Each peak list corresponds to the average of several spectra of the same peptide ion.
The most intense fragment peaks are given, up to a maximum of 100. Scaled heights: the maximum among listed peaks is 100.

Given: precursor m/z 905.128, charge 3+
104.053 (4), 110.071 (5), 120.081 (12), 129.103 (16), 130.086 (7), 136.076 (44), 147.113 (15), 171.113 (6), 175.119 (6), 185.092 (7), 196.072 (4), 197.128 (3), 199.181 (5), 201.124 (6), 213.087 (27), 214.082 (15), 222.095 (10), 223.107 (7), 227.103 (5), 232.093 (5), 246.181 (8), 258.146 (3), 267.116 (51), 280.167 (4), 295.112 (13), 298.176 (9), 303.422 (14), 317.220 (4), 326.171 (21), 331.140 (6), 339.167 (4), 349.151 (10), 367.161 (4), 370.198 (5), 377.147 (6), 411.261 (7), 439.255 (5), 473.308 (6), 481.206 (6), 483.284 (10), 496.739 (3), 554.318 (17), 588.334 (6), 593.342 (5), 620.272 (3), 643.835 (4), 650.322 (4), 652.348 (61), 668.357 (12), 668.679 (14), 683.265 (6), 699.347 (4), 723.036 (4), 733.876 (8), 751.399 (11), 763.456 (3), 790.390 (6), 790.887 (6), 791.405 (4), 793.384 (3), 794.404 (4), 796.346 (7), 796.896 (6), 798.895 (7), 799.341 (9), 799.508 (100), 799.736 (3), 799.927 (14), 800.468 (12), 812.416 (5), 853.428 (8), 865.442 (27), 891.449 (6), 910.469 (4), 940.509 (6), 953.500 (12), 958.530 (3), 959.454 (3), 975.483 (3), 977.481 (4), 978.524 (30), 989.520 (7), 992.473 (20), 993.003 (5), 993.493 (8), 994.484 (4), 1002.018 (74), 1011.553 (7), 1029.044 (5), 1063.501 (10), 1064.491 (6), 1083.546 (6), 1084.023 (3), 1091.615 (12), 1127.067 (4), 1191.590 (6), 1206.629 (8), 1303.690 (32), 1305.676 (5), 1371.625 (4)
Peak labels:
104.053: M immonium
129.103: y1-H2O
130.086: y1-NH3
136.076: Y immonium
147.113: y1
246.181: y2
326.171: internal PDI
439.255: internal PDIL
473.308: y4
588.334: y5
643.835: y11-NH3^2+
652.348: y11^2+
733.876: y12^2+
751.399: y6
865.442: y7
978.524: y8
993.003: y16^2+
993.493: y16^2+ isotope
1091.615: y9
1206.629: y10
1303.690: y11
Leading candidate: QLALECASKRM[+15.9949]YPDILNYDQVVK (prob. 99%)
Modified residues: oxidation on M11; Elemental formula: C119H193N31O37S2; Cleavages seen: 12 of 22; Protein: Anaerobic ribonucleoside-triphosphate reductase (nrdD, P28903); Species: Escherichia coli

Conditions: Species sampled: Escherichia coli. Frag. method: HCD.